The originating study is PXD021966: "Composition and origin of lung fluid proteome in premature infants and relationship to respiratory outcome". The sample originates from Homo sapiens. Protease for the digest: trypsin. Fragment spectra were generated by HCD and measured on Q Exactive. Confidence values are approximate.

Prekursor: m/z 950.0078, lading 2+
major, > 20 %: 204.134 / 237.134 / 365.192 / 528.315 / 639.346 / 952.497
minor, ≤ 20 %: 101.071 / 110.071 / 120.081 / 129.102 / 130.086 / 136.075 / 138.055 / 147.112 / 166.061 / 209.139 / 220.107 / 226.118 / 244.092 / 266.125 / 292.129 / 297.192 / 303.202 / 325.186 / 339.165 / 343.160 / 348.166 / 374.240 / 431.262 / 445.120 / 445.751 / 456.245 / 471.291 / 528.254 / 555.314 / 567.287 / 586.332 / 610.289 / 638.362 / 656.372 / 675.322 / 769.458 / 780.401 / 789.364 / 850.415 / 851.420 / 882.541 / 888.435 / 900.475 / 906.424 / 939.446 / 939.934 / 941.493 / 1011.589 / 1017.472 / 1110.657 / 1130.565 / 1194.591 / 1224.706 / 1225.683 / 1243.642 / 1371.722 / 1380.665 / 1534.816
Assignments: none
Call: unidentified
Neutral mass: 1898.001 Da